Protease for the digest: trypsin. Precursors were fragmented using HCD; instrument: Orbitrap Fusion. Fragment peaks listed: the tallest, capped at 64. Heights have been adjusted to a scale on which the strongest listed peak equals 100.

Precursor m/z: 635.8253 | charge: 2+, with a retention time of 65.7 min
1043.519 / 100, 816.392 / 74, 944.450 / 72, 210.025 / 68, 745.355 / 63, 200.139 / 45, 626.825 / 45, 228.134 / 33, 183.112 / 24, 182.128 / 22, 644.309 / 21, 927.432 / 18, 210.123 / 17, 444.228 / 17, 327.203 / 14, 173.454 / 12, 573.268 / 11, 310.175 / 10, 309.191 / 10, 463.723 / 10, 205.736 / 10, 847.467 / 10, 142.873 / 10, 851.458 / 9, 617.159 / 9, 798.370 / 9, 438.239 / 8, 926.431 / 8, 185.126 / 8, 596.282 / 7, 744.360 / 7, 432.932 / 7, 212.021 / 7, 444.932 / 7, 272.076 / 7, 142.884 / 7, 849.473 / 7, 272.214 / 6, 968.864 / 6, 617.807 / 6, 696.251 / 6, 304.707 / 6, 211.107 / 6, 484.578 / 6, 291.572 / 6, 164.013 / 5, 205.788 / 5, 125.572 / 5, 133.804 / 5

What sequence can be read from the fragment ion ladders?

Precursor record: m/z 635.8253 | charge 2+ | neutral mass 1269.636 Da.

y ladder (C-terminus first), start = water + proton (19.018):
y1 185.126: +166.108 = R(+10.01)
y3 444.228: +259.102 = a mass that would fit C(+57.02) + V, or M + Q
y4 573.268: +129.040 = E
y5 644.309: +71.041 = A
y6 745.355: +101.046 = T
y7 816.392: +71.037 = A
y8 944.450: +128.058 = Q
y9 1043.519: +99.069 = V
Subtracting the last y ion from MH+: 227.12 = a mass that would fit A + R, or L/I + N, or Q + V

b ladder (N-terminus first), start = proton (1.007):
b2 228.134: +227.127 = a mass that would fit A + R, or L/I + N, or Q + V
b3 327.203: +99.069 = V

So far the sequence reads <227.127>VQATAE<259.102>R[Label:13C(6)15N(4)], with masses in place of the unread parts.

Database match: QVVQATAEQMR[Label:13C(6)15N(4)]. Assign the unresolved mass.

227.127 = QV (calculated 227.127)
259.102 = QM (calculated 259.099)
Calculated mass 1269.637 Da; observed 1269.636 Da.

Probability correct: 0.99
Fragment annotation: 185.126 y1; 200.139 a2; 210.123 b2-H2O; 211.107 b2-NH3; 228.134 b2; 309.191 b3-H2O; 310.175 b3-NH3; 327.203 b3; 438.239 b4-NH3; 444.228 y3; 463.723 y8-H2O^2; 573.268 y4; 626.825 precursor-H2O^2; 644.309 y5; 745.355 y6; 816.392 y7; 927.432 y8-NH3; 944.450 y8; 1043.519 y9